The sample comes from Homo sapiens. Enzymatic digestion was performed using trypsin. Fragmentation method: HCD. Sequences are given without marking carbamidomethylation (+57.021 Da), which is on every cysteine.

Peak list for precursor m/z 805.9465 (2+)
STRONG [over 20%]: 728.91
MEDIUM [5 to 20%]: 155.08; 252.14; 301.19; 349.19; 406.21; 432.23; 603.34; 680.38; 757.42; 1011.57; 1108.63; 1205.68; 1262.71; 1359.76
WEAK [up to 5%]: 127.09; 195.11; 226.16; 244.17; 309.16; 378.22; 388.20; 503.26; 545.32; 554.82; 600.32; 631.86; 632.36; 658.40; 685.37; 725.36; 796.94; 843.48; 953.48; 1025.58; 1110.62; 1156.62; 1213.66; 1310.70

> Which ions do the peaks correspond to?
a2 127.09 | b2 155.08 | int PP 195.11 | y2-H2O 226.16 | y2 244.17 | b3 252.14 | y3 301.19 | int GPPG 309.16 | b4 349.19 | a5 378.22 | b5-H2O 388.20 | b5 406.21 | y4 432.23 | b6 503.26 | y5 545.32 | y11^2 554.82 | b7 600.32 | y12^2 603.34 | y13^2 631.86 | y13^2 M+1 632.36 | y6 658.40 | y14^2 680.38 | y15^2 728.91 | y16^2 757.42 | precursor-H2O^2 796.94 | y8 843.48 | b11 953.48 | y10 1011.57 | y11 1108.63 | y12 1205.68 | y13 1262.71 | b14 1310.70 | y14 1359.76

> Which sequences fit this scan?
PGPPGPPPAGQLIMGPK, 0.99

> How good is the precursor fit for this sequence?
The m/z should be 805.9398 in theory, so the error is +8.3 ppm.